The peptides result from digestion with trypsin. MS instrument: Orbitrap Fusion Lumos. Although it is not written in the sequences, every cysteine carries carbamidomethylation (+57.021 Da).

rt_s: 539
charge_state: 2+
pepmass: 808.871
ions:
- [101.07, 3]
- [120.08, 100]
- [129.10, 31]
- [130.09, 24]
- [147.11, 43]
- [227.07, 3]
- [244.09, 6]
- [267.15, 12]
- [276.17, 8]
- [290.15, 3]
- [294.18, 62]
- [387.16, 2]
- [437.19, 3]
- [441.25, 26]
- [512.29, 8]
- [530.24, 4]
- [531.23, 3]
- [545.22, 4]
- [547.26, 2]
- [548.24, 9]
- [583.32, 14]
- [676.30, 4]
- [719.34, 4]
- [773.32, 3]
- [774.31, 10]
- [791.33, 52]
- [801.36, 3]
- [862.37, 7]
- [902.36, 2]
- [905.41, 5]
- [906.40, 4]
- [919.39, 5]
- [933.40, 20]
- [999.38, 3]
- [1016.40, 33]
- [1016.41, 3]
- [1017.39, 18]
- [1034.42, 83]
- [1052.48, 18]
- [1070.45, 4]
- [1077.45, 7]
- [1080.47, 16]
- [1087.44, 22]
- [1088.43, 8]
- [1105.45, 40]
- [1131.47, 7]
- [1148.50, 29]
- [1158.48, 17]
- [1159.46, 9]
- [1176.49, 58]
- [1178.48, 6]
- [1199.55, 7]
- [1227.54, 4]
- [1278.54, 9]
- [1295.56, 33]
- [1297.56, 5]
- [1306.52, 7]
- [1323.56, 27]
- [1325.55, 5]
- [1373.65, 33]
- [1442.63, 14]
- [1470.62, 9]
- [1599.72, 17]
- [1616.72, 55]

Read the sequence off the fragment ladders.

Precursor neutral mass is 1615.727 Da (m/z 808.871, charge state 2+).

Take water plus a proton (19.018) as the start and read the y series from the C-terminus:
y1 147.11: +128.09 = K
y2 294.18: +147.07 = F
y3 441.25: +147.07 = F
y4 512.29: +71.04 = A
y5 583.32: +71.03 = A
y 1373.65: +790.33 = an unread stretch
Step from the final y ion to the whole peptide (MH+): 243.08 = a gap that may be D + Q, or E + N, or G + W (this step gives no order)

b series, reading in from the N-terminus, initial value a proton (1.007):
b2 244.09: +243.08 = a gap that may be D + Q, or E + N, or G + W (this step gives no order)
b4 547.26: +303.17 = a gap that may be F + R (this step gives no order)
b5 676.30: +129.04 = E
b6 791.33: +115.03 = D
b7 919.39: +128.06 = Q
b8 1034.42: +115.03 = D
b9 1105.45: +71.03 = A
b10 1176.49: +71.04 = A
b11 1323.56: +147.07 = F
b12 1470.62: +147.06 = F
Whole peptide (MH+, less water) minus the last b ion: 128.10 = K

So far the sequence reads [243.08][303.17]EDQDAAFFK, with masses in place of the unread parts.

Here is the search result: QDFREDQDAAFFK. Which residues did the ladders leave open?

QD weighs 243.086, for the gap of 243.08.
FR weighs 303.170, for the gap of 303.17.
The peptide's calculated mass is 1615.727 Da.

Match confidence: 0.99
Ion assignments:
* 147.11 = y1
* 294.18 = y2
* 441.25 = y3
* 512.29 = y4
* 583.32 = y5
* 1373.65 = y11
* 244.09 = b2
* 547.26 = b4
* 676.30 = b5
* 791.33 = b6
* 919.39 = b7
* 1034.42 = b8
* 1105.45 = b9
* 1176.49 = b10
* 1323.56 = b11
* 1470.62 = b12
* 129.10 = y1-H2O
* 130.09 = y1-NH3
* 276.17 = y2-H2O
* 227.07 = b2-NH3
* 530.24 = b4-NH3
* 773.32 = b6-H2O
* 774.31 = b6-NH3
* 387.16 = b6-H2O^2+
* 902.36 = b7-NH3
* 1016.40 = b8-H2O
* 1017.39 = b8-NH3
* 1087.44 = b9-H2O
* 1088.43 = b9-NH3
* 1158.48 = b10-H2O
* 1159.46 = b10-NH3
* 1306.52 = b11-NH3
* 101.07 = a1
* 1077.45 = a9
* 1148.50 = a10
* 1295.56 = a11
* 1442.63 = a12
* 1616.72 = prec
* 290.15 = internal AAF
* 548.24 = internal DFRE
* 120.08 = immonium F